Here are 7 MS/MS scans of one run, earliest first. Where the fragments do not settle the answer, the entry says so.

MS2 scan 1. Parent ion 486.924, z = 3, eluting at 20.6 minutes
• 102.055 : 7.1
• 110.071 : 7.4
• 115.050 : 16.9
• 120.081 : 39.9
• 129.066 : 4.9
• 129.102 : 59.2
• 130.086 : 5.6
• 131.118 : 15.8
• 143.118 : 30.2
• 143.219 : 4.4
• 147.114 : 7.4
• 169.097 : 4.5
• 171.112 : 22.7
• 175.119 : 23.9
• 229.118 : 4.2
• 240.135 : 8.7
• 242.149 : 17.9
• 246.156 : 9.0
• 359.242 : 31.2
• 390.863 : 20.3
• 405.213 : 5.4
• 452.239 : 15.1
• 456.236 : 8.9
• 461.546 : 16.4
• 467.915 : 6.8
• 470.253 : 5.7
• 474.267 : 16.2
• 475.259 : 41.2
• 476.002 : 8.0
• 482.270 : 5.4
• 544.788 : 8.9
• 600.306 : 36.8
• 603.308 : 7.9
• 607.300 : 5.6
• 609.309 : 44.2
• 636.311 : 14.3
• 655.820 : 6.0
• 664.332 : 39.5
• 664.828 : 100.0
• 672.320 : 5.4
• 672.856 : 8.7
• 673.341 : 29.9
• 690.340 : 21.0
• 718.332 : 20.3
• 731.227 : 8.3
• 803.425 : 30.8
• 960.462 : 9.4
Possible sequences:
#1 IQEKK(gg)DEDIAR, probability 70%
#2 IQEK(gg)KDEDIAR, probability 30%
These differ only in where the modification sits.
Protein: Coiled-coil domain-containing protein 50 (Ccdc50, Q810U5)
Annotated peaks (first sequence): 175.119 y1 +R | 246.156 y2 +A | 359.242 y3 +I | 474.267 y4 +D | 603.308 y5 +E | 718.332 y6 +D | 960.462 y7 +K(gg) | 544.788 y8²⁺ +K | 609.309 y9²⁺ +E | 673.341 y10²⁺ +Q | 242.149 b2 +IQ | 607.300 b9²⁺ | 600.306 y9-H2O²⁺ | 664.332 y10-H2O²⁺ | 664.828 y10-NH3²⁺ | 229.118 internal-DI | 102.055 immonium E

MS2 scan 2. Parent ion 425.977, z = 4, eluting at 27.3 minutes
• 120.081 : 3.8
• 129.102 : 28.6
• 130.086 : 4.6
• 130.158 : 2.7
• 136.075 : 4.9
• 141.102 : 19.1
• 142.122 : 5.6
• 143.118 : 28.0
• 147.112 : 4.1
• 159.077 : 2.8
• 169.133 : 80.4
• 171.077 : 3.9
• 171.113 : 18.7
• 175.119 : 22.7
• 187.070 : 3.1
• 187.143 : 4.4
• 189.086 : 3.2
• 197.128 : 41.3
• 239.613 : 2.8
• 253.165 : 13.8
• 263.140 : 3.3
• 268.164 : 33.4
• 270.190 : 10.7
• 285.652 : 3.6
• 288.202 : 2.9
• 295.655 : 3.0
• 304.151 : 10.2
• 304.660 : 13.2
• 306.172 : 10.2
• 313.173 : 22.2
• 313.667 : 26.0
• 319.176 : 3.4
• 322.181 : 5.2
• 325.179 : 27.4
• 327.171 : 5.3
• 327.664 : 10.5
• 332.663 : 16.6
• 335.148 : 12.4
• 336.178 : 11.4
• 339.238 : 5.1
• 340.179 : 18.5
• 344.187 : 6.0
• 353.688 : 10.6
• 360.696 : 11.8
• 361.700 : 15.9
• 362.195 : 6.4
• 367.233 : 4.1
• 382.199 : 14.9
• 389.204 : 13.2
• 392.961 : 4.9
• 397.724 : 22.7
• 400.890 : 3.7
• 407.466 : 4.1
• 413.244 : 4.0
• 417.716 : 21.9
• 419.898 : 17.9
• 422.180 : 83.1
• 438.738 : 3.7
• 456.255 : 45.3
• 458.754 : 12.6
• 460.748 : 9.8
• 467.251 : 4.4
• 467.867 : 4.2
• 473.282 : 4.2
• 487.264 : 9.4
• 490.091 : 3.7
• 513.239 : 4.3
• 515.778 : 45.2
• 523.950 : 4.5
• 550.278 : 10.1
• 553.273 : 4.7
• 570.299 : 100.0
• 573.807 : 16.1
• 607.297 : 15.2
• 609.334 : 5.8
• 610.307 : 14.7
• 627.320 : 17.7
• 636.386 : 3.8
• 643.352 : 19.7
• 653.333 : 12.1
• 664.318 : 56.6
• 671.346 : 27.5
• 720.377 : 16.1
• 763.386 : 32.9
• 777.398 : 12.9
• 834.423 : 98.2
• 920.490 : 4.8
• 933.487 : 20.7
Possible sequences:
#1 LRADNTPVAVK(gg)SC(cam)R, probability 99%
Bond coverage: 11 of 13 | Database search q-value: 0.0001 | Protein: Tyrosine-protein kinase Fes/Fps (Fes, P16879) | Order not fixed by the main ion series: L1-R2, A3-D4
Annotated peaks: 175.119 y1 +R | 335.148 y2 +C(cam) | 422.180 y3 +S | 664.318 y4 +K(gg) | 332.663 y4²⁺ | 763.386 y5 +V | 382.199 y5²⁺ | 834.423 y6 +A | 417.716 y6²⁺ | 933.487 y7 +V | 467.251 y7²⁺ | 515.778 y8²⁺ +P | 344.187 y8³⁺ | 270.190 b2 +LR | 456.255 b4 +AD | 570.299 b5 +N | 285.652 b5²⁺ | 671.346 b6 +T | 336.178 b6²⁺ | 253.165 b2-NH3 | 553.273 b5-NH3 | 653.333 b6-H2O | 327.171 b6-H2O²⁺ | 327.664 b6-NH3²⁺ | 920.490 b9-H2O | 460.748 b9-H2O²⁺ | 643.352 a6 | 143.118 internal-VA-CO | 159.077 internal-AD-CO | 169.133 internal-PV-CO | 171.113 internal-VA | 187.070 internal-AD | 197.128 internal-PV | 268.164 internal-PVA | 367.233 internal-PVAV

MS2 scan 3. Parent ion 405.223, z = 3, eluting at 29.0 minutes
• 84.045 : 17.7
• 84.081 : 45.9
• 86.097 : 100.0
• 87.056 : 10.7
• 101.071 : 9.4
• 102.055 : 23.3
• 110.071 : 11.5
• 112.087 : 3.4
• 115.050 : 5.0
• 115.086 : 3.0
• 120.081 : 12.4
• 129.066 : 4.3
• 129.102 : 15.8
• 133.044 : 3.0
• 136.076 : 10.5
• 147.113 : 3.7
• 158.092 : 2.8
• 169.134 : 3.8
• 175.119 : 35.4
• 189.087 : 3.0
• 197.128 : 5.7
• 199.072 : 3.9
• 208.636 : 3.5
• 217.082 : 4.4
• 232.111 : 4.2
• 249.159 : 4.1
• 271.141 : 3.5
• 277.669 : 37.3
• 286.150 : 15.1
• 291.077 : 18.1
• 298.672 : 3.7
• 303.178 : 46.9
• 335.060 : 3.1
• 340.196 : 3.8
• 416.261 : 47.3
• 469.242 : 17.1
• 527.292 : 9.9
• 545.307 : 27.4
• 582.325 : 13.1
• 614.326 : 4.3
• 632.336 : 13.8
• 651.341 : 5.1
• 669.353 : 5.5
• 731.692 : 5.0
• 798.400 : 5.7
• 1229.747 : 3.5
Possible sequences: not identified

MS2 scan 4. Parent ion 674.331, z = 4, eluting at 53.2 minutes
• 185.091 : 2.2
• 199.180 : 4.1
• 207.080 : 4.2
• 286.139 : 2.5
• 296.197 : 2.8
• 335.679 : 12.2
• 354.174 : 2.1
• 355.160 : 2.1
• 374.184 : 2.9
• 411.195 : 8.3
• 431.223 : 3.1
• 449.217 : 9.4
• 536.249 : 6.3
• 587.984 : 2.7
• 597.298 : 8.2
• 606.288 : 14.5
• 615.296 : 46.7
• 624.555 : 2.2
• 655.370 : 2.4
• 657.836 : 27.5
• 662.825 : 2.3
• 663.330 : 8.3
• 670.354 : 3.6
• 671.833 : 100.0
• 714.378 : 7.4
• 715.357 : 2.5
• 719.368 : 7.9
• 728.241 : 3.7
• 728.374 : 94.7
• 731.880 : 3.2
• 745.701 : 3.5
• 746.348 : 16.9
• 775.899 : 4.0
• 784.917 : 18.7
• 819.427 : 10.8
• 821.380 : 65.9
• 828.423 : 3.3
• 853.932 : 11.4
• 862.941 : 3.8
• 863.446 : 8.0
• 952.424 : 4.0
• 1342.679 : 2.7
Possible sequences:
#1 KTDLSSHSQTSGILLSSMPSTSK(gg)MG, probability 99%
Bond coverage: 12 of 24 | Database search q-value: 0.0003 | Protein: Adhesion G protein-coupled receptor E1 (Adgre1, Q61549) | Order not fixed by the main ion series: K1-L4, S5-S8, Q9-G12, P19-T21, M24-G25
Annotated peaks: 207.080 y2 +MG | 449.217 y3 +K(gg) | 536.249 y4 +S | 821.380 y7 +PST | 411.195 y7²⁺ | 952.424 y8 +M | 746.348 y21³⁺ | 286.139 b8³⁺ | 615.296 b12²⁺ | 671.833 b13²⁺ +I | 728.374 b14²⁺ +L | 784.917 b15²⁺ +L | 828.423 b16²⁺ +S | 606.288 b12-H2O²⁺ | 662.825 b13-H2O²⁺ | 719.368 b14-H2O²⁺ | 819.427 b16-H2O²⁺ | 862.941 b17-H2O²⁺ | 863.446 b17-NH3²⁺ | 185.091 internal-PS | 374.184 internal-K(gg)M | 431.223 internal-TSK(gg)

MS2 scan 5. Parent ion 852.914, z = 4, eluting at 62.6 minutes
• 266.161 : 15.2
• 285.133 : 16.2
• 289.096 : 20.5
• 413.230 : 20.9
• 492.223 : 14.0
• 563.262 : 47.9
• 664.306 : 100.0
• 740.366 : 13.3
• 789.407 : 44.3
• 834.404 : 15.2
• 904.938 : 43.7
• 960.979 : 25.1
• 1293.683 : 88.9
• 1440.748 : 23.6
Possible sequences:
#1 ILC(cam)QGLK(gg)DSAC(cam)QLESLKLENC(cam)GITAANC(cam)K, probability 55%
Annotated peaks: 492.223 y4 | 563.262 y5 +A | 664.306 y6 +T | 834.404 y8 +GI | 960.979 y17²⁺ | 289.096 internal-C(cam)Q

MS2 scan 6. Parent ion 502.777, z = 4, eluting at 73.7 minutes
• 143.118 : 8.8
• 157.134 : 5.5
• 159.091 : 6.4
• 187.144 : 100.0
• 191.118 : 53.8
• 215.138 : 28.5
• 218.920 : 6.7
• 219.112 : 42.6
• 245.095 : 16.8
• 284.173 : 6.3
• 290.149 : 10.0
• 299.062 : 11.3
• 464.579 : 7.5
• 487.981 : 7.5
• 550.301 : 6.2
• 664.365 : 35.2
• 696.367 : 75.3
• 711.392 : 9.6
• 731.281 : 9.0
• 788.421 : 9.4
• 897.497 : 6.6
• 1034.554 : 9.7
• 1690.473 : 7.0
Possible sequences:
#1 TLAFAIPM(ox)IHSVLQWHK, probability 90%
Bond coverage: 7 of 16 | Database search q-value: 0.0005 | Protein: ATP-dependent RNA helicase DDX24 (Ddx24, Q9ESV0) | Order not fixed by the main ion series: T1-L2, A3-F4, A5-I6, P7-I9, S11-V12, L13-W15, H16-K17
Annotated peaks: 284.173 y2 +HK | 711.392 y5 +LQW | 897.497 y7 +SV | 1034.554 y8 +H | 696.367 y11²⁺ +PM(ox)I | 464.579 y11³⁺ | 788.421 y13²⁺ +AI | 215.138 b2 +TL | 664.365 y11-CH4SO²⁺ | 187.144 a2 | 191.118 internal-AF-CO | 219.112 internal-AF | 245.095 internal-PM(ox) | 290.149 internal-AFA | 159.091 immonium W

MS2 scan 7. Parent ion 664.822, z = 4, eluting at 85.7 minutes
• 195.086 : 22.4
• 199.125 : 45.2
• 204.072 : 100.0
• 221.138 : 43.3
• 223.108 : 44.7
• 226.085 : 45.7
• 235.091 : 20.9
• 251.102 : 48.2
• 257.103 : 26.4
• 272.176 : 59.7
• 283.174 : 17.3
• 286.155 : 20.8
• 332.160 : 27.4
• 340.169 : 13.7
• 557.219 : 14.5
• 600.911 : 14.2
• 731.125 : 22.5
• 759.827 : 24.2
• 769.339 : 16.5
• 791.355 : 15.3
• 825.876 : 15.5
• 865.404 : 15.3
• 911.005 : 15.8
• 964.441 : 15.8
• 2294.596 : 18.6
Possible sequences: unassigned

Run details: The sample originates from Mus musculus. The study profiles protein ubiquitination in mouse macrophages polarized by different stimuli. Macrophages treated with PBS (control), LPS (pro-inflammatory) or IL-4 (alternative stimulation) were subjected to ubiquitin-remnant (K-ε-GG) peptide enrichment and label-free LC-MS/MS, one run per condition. Urea lysis, DTT reduction, iodoacetamide alkylation, trypsin digestion, C18 desalting, K-ε-GG antibody enrichment (PTMScan); nanoLC on 30 cm C18 column, Q Exactive Plus data-dependent top 10, positive mode. Conditions of this sample: material: macrophages; treatment: vehicle (PBS); extract: K-ε-GG ubiquitin remnant peptide enrichment. The proteins had been digested by trypsin. Fragmented by HCD.